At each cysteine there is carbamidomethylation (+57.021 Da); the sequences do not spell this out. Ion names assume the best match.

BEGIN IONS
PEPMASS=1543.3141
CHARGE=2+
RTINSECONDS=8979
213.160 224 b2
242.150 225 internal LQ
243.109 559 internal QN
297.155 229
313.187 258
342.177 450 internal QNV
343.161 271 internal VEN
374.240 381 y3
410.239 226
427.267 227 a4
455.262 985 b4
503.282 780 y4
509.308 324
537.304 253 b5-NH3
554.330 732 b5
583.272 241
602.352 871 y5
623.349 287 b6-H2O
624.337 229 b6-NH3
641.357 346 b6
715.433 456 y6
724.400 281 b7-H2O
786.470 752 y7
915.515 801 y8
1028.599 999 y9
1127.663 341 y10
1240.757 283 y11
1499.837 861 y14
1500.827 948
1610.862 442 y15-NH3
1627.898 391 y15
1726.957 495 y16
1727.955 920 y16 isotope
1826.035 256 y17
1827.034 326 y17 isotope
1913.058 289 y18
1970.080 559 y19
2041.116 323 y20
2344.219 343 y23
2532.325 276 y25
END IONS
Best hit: VLQNVSTSTDAGSVVQGSDLVLEAIVENLK [near certain]
Modifications: none | Molecular formula: C132H225N35O49 | Calculated monoisotopic mass: 3084.6190 Da | Mass error: -1.7 ppm | Explained intensity: 88% | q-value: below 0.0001 | Protein: Hydroxyacyl-coenzyme A dehydrogenase, mitochondrial (hadh, A0A8C4ENF5) | Taxon: Dicentrarchus labrax | Neutral mass: 3084.614 Da | Residues the ladder does not order: V1-L2, Q3-N4, S8-D10, G17-D19, N28-K30

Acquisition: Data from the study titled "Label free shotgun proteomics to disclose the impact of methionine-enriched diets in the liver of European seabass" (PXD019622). Biological source: Dicentrarchus labrax. Conditions of this sample: material: liver; time: 85 days of feeding. Enzymatic digestion was performed using trypsin. The instrument used was Q Exactive.